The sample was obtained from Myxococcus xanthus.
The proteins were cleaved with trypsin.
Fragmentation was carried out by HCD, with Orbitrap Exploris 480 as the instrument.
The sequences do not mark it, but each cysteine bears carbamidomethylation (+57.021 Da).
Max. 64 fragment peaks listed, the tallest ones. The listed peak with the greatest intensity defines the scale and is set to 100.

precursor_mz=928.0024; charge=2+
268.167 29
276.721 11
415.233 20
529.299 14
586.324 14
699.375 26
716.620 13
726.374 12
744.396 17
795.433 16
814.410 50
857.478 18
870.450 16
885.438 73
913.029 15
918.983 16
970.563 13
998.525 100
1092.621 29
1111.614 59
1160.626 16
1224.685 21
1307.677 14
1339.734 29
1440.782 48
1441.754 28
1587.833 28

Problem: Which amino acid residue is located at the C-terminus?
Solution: Proline [P].

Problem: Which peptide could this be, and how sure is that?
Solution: GPIFTDLLLADEINRAP, confident, 99%

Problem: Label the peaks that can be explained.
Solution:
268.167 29 b3+
276.721 11 unassigned
415.233 20 b4+
529.299 14 unassigned
586.324 14 unassigned
699.375 26 y6+
716.620 13 unassigned
726.374 12 b7-H2O+
744.396 17 b7+
795.433 16 unassigned
814.410 50 y7+
857.478 18 b8+
870.450 16 unassigned
885.438 73 y8+
913.029 15 unassigned
918.983 16 parent-H2O++
970.563 13 b9+
998.525 100 y9+
1092.621 29 unassigned
1111.614 59 y10+
1160.626 16 unassigned
1224.685 21 y11+
1307.677 14 unassigned
1339.734 29 y12+
1440.782 48 y13+
1441.754 28 unassigned
1587.833 28 y14+

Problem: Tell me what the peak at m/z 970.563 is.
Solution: m/z 970.563, ion b9+, the first 9 residues (GPIFTDLLL), charge 1+.

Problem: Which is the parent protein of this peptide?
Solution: Magnesium chelatase (BHS09_11880, A0AAE6FYP1), residues 112 to 128 (other genes whose proteins hold it: 1).

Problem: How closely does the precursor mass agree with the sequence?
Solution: The m/z should be 928.0016 in theory, so the error is +0.8 ppm.

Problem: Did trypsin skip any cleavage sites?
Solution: 1 missed, following R15.